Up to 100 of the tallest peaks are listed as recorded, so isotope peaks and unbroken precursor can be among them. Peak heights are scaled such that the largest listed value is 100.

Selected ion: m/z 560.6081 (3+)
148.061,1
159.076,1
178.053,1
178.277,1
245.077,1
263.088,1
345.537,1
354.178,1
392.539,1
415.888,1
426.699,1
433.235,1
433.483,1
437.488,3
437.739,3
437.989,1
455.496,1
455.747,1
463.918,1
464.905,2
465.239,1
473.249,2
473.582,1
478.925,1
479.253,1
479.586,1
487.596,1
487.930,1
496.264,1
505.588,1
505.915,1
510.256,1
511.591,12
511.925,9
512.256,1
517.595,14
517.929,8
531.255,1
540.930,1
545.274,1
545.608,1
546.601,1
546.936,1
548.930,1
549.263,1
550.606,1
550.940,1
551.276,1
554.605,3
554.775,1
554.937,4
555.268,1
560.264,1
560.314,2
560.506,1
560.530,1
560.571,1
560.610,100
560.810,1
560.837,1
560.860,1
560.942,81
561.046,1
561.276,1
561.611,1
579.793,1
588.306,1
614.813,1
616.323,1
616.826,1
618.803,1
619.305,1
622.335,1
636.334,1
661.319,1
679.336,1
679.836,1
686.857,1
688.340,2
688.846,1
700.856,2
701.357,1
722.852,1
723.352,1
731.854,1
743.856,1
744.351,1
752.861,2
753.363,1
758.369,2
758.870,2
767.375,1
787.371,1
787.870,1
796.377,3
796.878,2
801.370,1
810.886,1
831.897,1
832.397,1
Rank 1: ASERQYQRRLEDE
Estimated confidence: 0.99
Monoisotopic mass: 1678.8023 Da | Bond coverage: 8 of 12 | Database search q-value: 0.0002 | From protein: Ubiquinol-cytochrome c reductase complex assembly factor 5 (UQCC5, Q8WVI0) | Location: 58-70 | Organism: Homo sapiens
Identified fragments: y(1) 148.061; b(2) 159.076; y(2)-H2O 245.077; y(2) 263.088; y(10)+++ 464.905; y(10)+++ 13C 465.239; b(8)++ 510.256; precursor-H2O+++ 554.605; y(8)++ 554.775; precursor-NH3+++ 554.937; precursor-NH3+++ 13C 555.268; precursor+++ 560.610; b(9)-NH3++ 579.793; b(9)++ 588.306; y(9)++ 618.803; y(9)++ 13C 619.305; b(10)-NH3++ 636.334; y(5) 661.319; y(10)-NH3++ 688.340; y(10)-NH3++ 13C 688.846; b(11)-NH3++ 700.856; b(11)-NH3++ 13C 701.357; y(11)-NH3++ 752.861; y(11)-NH3++ 13C 753.363; b(12)-NH3++ 758.369; b(12)-NH3++ 13C 758.870; y(12)-NH3++ 796.377; y(12)-NH3++ 13C 796.878

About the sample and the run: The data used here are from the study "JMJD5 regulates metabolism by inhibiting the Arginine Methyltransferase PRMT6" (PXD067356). The study's record names Homo sapiens and Mus musculus. Digest: trypsin. Spectra were recorded on Orbitrap Fusion Lumos using HCD fragmentation.